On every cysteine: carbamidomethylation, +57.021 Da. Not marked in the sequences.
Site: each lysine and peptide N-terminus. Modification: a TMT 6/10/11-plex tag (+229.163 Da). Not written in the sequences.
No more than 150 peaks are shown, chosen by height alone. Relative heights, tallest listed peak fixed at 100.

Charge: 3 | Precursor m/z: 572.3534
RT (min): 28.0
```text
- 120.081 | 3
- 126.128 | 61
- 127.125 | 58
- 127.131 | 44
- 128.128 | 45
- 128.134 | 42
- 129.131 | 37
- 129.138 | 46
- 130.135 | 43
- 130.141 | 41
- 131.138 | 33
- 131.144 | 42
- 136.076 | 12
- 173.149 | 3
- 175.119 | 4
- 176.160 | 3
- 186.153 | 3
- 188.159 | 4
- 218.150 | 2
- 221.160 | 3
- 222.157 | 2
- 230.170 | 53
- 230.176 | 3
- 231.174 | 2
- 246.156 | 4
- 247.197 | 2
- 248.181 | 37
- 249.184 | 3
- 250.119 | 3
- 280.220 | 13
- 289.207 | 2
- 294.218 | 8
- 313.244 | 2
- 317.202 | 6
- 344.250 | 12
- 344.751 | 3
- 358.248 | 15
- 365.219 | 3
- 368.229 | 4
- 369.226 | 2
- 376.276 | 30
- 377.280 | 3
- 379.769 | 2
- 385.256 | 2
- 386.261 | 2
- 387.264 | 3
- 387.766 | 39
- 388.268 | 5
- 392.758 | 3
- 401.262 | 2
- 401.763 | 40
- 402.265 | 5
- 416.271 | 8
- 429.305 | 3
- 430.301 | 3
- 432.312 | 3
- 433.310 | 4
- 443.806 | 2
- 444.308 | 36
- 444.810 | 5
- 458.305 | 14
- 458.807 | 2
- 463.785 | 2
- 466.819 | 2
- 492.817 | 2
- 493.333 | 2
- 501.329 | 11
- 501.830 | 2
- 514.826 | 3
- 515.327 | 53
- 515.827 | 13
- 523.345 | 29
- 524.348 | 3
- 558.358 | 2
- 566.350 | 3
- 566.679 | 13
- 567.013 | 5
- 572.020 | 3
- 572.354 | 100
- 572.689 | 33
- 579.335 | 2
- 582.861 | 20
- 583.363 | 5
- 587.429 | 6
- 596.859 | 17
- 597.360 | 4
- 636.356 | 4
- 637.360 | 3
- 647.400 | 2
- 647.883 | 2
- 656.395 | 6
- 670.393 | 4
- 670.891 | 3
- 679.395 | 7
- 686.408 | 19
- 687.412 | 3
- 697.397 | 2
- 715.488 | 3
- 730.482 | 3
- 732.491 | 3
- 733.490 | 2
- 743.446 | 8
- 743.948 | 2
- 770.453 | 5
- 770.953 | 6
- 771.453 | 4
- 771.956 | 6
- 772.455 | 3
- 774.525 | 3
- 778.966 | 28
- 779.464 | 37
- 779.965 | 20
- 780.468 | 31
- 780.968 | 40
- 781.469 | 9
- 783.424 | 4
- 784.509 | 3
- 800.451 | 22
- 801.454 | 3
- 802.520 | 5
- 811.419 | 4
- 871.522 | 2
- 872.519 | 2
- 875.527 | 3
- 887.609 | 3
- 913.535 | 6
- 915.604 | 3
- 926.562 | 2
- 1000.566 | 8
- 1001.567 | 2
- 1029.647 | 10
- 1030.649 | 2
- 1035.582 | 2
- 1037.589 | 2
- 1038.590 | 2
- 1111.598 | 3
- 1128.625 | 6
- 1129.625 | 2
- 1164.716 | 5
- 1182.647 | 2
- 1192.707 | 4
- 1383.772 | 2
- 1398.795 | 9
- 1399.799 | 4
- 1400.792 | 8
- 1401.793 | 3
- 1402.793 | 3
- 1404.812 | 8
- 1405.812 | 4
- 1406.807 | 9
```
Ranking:
- KQSINYFK - secure, 99%
Formula: C72[13C]12H134N15[15N]3O19
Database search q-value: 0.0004
Fragment matches: 120.081 = F immonium | 126.128 = reporter ion | 127.125 = reporter ion | 127.131 = reporter ion | 128.128 = reporter ion | 128.134 = reporter ion | 129.131 = reporter ion | 129.138 = reporter ion | 130.135 = reporter ion | 130.141 = reporter ion | 131.138 = reporter ion | 131.144 = reporter ion | 136.076 = Y immonium | 230.170 = cleaved tag | 231.174 = cleaved tag M+1 | 294.218 = b1++ | 358.248 = b2++ | 376.276 = y1 | 377.280 = y1 M+1 | 392.758 = b3-H2O++ | 401.763 = b3++ | 402.265 = b3++ M+1 | 458.305 = b4++ | 458.807 = b4++ M+1 | 515.327 = b5++ | 515.827 = b5++ M+1 | 523.345 = y2 | 524.348 = y2 M+1 | 566.350 = parent-H2O+++ | 566.679 = parent-NH3+++ | 567.013 = parent-NH3+++ M+1 | 572.354 = parent+++ | 572.689 = parent+++ M+1 | 587.429 = b1 | 596.859 = b6++ | 597.360 = b6++ M+1 | 670.393 = b7++ | 670.891 = b7++ M+1 | 686.408 = y3 | 687.412 = y3 M+1 | 715.488 = b2 | 774.525 = a3 | 783.424 = y4-NH3 | 784.509 = b3-H2O | 800.451 = y4 | 801.454 = y4 M+1 | 802.520 = b3 | 887.609 = a4 | 913.535 = y5 | 915.604 = b4 | 1000.566 = y6 | 1001.567 = y6 M+1 | 1029.647 = b5 | 1030.649 = b5 M+1 | 1111.598 = y7-NH3 | 1128.625 = y7 | 1129.625 = y7 M+1 | 1164.716 = a6 | 1192.707 = b6

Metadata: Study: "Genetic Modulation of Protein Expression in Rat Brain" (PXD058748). The material is from Rattus norvegicus. Sample details: material: whole brain. Enzyme: trypsin. Spectra were acquired by HCD fragmentation; the instrument was Orbitrap Fusion.